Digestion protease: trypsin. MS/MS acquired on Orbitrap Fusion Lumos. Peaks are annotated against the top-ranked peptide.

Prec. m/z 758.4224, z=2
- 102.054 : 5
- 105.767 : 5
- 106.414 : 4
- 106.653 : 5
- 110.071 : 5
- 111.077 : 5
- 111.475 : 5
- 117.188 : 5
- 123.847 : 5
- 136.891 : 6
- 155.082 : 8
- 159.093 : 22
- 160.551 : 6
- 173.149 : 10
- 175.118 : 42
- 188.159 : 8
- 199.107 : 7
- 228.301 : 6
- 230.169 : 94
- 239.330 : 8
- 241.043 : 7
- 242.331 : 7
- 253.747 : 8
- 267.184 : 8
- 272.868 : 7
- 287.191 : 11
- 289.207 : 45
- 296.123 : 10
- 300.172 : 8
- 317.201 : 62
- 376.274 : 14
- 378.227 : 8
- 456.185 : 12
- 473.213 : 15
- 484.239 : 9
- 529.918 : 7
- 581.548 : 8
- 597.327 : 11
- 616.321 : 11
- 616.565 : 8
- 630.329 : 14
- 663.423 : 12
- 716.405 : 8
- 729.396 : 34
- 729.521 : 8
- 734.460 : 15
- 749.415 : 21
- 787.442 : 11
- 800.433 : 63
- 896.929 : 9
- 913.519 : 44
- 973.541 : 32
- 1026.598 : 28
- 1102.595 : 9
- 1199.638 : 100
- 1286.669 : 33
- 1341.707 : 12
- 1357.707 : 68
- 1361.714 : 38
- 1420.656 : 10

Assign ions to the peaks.
y1 +R at 175.118 | y5 at 716.405 | y6 +A at 787.442 | y8 +SV at 973.541 | y9 +E at 1102.595 | y10 +P at 1199.638 | b1 +(tmt)-S at 317.201 | b4 +PES at 630.329 | b5 +V at 729.396 | b6 +A at 800.433 | b7 +L at 913.519 | b8 +I at 1026.598 | b10 +WE at 1341.707 | y3-NH3 at 473.213 | a1 at 289.207 | precursor-H2O++ at 749.415 | internal-IW at 300.172 | internal-PESVA at 484.239 | immonium E at 102.054 | immonium W at 159.093 | whole tag at 230.169

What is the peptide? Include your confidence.
(tmt)-SPESVALIWER (prob. 0.99)

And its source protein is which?
Acetyl-coenzyme A synthetase (A0A8C0SE69), residues 298 to 308; the same sequence is also encoded elsewhere (other genes: 7).

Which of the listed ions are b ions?
b1, b4, b5, b6, b7, b8 and b10.

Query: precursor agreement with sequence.
The calculated value is m/z 758.4221, and the resulting error is +0.4 ppm.

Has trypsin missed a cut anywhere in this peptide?
None.